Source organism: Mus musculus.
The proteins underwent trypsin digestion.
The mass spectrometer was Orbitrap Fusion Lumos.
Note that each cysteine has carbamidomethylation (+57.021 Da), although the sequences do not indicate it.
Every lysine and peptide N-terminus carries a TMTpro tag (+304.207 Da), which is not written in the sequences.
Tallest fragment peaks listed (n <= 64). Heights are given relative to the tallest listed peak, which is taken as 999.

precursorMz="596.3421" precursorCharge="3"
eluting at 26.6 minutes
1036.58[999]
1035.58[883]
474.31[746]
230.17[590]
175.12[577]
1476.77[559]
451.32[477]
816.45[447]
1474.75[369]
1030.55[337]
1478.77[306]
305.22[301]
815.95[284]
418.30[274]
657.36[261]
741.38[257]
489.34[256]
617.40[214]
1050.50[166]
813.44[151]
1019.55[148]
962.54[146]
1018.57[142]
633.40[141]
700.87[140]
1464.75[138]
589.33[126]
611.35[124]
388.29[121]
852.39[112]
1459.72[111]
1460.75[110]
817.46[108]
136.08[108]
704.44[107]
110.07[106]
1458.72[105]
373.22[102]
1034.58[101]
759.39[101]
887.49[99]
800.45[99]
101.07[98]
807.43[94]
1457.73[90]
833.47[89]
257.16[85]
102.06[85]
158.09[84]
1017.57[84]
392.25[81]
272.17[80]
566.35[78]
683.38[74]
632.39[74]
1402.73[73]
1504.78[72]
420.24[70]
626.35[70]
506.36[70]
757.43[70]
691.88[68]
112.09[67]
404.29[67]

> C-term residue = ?
Arginine, i.e. R.

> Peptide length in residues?
Residue count: 10.

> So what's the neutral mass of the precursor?
1786.004 Da [(m/z − 1.00728) × 3].

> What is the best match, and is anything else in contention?
KSNMEDSIVR (99%)

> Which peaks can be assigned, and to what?
y1 175.12; y4 474.31; y9 1050.50; b6++ 657.36; b7++ 700.87; y1-NH3 158.09; y2-NH3 257.16; imm. E 102.06; imm. R-NH3 112.09; tag ion 305.22

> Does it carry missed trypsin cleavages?
Total missed: 1 (after K1).

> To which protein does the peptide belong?
Cullin-5 (Cul5, Q9D5V5), residues 127 to 136.

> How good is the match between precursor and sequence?
Using the theoretical m/z of 596.3374, one obtains an error of +7.9 ppm.

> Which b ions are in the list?
b6 and b7.